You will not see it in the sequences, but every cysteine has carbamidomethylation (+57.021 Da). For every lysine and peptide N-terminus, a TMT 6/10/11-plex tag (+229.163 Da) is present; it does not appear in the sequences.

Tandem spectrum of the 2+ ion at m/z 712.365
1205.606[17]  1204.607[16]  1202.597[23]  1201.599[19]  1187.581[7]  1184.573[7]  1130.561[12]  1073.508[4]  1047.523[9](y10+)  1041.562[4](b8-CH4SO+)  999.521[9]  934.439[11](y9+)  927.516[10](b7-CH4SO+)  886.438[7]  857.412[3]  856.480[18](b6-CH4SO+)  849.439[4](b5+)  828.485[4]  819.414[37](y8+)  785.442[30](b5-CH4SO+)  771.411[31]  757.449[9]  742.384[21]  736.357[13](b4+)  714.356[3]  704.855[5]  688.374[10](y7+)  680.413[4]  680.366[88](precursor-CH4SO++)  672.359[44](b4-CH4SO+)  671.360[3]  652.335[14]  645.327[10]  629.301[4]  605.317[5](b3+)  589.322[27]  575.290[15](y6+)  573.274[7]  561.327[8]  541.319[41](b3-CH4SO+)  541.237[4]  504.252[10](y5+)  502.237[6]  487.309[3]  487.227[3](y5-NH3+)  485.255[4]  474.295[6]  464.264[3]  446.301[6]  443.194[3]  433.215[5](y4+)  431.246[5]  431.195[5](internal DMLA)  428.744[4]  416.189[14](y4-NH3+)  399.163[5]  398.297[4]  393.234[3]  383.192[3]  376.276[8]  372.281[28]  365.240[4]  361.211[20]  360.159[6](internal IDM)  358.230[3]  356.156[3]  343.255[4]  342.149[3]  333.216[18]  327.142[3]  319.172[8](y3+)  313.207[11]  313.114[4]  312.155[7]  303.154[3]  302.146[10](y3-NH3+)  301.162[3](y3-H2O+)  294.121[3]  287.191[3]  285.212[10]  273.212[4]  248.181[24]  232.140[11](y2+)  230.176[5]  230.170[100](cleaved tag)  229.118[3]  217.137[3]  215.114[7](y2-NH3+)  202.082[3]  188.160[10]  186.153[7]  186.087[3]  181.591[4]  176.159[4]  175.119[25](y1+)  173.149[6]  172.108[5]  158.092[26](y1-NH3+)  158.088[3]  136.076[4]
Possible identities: {"M[Oxidation]IDMLAANSGR": "85%", "MIDM[Oxidation]LAANSGR": "15%"}
The peaks do not settle the modification site.
Mods: oxidation on M1
Chemical formula: C55[13C]4H103N16[15N]O19S2
Intensity explained: 50%
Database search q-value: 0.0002
Taxon: Rattus norvegicus
Neutral mass: 1422.715 Da

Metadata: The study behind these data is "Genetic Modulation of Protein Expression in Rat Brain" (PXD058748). Sample: Rattus norvegicus. The sample: material: whole brain. Digestion: trypsin. Acquisition details: instrument Orbitrap Fusion, fragmentation HCD.